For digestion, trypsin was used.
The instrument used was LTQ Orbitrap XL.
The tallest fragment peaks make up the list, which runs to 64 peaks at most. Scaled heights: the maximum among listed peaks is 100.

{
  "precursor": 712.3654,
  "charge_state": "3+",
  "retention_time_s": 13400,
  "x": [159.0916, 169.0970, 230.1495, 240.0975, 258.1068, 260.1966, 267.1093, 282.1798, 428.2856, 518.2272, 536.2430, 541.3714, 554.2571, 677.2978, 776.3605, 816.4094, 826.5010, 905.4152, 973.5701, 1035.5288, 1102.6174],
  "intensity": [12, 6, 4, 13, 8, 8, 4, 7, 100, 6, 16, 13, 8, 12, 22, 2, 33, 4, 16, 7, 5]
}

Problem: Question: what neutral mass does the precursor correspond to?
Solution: Neutral mass: 2134.074 Da; formula: (m/z − 1.00728) × 3.

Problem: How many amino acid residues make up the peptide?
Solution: Residue count: 18.

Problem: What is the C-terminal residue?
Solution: Lysine (K)

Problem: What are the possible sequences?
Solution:
- TKC(cam)TWVEQEFDGLIPALK: 99%

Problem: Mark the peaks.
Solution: y4 = 428.2856, y8 = 826.5010, y9 = 973.5701, int EQ-H2O = 240.0975, y5 = 541.3714, immonium W = 159.0916, y2 = 260.1966, int EQ = 258.1068, int IPA = 282.1798, int PA = 169.0970, y10 = 1102.6174, b7 = 905.4152, b2 = 230.1495

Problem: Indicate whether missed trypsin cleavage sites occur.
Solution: 1, C-terminal to K2.